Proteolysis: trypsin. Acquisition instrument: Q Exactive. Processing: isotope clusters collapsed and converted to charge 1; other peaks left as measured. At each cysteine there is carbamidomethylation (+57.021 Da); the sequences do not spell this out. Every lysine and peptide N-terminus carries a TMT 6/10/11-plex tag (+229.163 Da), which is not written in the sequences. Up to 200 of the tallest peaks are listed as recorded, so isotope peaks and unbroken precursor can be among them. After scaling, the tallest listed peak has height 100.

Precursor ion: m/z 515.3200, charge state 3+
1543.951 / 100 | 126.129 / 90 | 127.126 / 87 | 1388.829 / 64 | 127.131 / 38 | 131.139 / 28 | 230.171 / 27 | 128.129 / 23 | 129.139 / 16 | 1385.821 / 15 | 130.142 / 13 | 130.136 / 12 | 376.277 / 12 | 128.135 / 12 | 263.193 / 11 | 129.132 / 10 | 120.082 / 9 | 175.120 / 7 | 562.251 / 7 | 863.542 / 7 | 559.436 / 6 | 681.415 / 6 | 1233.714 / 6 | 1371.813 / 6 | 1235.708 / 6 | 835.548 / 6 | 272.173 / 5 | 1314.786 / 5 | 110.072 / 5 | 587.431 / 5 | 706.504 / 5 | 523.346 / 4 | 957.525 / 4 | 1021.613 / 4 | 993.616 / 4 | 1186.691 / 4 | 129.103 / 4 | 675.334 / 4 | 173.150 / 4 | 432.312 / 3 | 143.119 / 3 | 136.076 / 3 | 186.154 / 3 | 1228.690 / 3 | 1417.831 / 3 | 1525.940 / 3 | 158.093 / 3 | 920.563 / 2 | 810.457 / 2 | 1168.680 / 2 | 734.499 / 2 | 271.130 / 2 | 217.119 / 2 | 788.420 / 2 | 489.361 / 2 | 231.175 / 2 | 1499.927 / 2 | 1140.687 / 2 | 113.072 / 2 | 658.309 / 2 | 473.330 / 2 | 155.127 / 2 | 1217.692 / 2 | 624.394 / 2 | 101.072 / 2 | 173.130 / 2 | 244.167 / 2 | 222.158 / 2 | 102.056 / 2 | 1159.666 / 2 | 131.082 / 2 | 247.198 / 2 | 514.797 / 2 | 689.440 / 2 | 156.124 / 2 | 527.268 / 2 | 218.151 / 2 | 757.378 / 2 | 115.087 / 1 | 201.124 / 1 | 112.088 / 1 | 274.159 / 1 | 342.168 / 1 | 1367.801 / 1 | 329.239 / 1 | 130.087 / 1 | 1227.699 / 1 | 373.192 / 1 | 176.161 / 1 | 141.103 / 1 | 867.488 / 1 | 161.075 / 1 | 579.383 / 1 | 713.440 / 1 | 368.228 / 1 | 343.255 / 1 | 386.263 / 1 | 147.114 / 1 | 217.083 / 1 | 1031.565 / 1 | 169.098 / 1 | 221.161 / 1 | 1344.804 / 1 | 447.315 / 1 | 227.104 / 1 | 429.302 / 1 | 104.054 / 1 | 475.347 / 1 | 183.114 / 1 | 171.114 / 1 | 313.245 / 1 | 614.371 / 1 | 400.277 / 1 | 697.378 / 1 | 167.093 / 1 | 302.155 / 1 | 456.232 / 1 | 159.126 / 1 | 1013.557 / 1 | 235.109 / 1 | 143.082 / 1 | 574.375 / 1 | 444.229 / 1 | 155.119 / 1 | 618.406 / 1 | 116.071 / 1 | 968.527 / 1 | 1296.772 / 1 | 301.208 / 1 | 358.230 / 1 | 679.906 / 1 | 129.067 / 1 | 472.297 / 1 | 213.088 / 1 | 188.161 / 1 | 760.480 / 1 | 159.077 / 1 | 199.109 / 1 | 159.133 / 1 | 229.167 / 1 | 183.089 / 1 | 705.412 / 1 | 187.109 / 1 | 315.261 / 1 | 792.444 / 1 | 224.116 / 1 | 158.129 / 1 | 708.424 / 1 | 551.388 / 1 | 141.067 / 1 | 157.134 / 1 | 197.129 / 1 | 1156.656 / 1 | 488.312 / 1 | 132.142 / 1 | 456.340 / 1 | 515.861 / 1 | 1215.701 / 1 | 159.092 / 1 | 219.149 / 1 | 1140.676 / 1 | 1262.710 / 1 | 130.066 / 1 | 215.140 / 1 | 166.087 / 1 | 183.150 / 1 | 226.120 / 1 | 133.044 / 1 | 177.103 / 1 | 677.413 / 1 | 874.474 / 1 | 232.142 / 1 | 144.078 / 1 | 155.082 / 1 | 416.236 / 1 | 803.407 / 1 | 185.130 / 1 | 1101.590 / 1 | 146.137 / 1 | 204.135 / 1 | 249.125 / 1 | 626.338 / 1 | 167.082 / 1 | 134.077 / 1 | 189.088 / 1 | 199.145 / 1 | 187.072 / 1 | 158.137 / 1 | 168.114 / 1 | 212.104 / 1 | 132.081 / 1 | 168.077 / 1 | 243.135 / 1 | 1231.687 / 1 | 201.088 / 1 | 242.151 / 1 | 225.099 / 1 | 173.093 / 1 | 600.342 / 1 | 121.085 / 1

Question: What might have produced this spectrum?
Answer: KFEGTFK
Match confidence: very high
Alternative assignments: none

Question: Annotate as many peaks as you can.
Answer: 376.277: y1 | 523.346: y2 | 624.394: y3 | 681.415: y4 | 810.457: y5 | 957.525: y6 | 587.431: b1 | 734.499: b2 | 863.542: b3 | 920.563: b4 | 1021.613: b5 | 1168.680: b6 | 792.444: y5-H2O | 559.436: a1 | 706.504: a2 | 835.548: a3 | 993.616: a5 | 1140.687: a6 | 1543.951: parent | 102.056: immonium E | 120.082: immonium F | 230.171: whole tag | 126.129: tag reporter | 127.126: tag reporter | 127.131: tag reporter | 128.129: tag reporter | 128.135: tag reporter | 129.132: tag reporter | 129.139: tag reporter | 130.136: tag reporter | 130.142: tag reporter | 131.139: tag reporter | 121.085: immonium F M+1 | 132.142: tag reporter M+1 | 231.175: whole tag M+1

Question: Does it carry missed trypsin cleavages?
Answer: 1 missed, following K1.

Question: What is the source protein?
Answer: Small ribosomal subunit protein uS4 (rpsD, Q0K644), residues 178 to 184.

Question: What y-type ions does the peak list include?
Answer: y1, y2, y3, y4, y5 and y6.